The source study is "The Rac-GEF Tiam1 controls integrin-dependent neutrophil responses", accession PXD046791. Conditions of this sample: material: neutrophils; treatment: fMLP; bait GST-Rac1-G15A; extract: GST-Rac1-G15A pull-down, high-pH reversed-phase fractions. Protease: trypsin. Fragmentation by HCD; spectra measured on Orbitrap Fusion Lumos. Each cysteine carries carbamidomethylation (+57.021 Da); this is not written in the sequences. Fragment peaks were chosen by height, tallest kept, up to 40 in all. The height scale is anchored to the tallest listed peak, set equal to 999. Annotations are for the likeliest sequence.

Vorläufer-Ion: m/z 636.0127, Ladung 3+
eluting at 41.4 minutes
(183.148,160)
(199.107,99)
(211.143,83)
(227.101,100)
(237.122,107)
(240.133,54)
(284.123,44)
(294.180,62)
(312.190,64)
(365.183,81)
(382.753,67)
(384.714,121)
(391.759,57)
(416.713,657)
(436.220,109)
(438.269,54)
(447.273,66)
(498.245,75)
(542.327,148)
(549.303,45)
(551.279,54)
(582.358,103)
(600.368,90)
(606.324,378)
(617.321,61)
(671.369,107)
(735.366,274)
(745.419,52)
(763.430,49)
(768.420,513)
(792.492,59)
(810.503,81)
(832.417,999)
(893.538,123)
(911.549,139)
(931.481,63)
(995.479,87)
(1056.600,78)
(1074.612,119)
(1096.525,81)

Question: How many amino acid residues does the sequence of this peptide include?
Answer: Residues: 17.

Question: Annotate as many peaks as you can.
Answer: 832.42 y8 | 416.71 y8^2 | 768.42 y8-64 | 606.32 y6 | 735.37 y7 | 183.15 int(PI-28) | 542.33 y6-64 | 911.55 b8 | 893.54 b8-18 | 384.71 y8-64^2 | 1074.61 b9 | 436.22 y4 | 671.37 y7-64 | 582.36 b5-18 | 227.10 int(PQ[+0.9840]) | 199.11 int(TP) | 600.37 b5 | 995.48 y9 | 211.14 int(PI) | 1096.53 y10 | 365.18 y3 | 810.50 b7 | 1056.60 b9-18 | 498.25 y9^2 | 447.27 b8-18^2 | 312.19 int(LTP) | 931.48 y9-64 | 294.18 int(LTP-18) | 792.49 b7-18 | 240.13 b2-18 | 549.30 y5 | 284.12 int(PQ[+0.9840]G)

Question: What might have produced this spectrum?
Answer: EKKLTPITYPQ[+0.9840]GLAM[+15.9949]AK (prob. 0.99)

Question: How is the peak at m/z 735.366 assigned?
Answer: The annotation at m/z 735.366 is y7, which stands for the last 7 residues (QGLAMAK), charge 1+.

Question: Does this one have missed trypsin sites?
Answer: Count: 2. Location: after K2 and K3.

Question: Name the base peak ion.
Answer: The m/z 832.417 peak is y8, meaning the last 8 residues (PQGLAMAK), charge 1+.

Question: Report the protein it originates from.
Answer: Ras-related C3 botulinum toxin substrate 1 (Rac1, P63001), residues 131 to 147.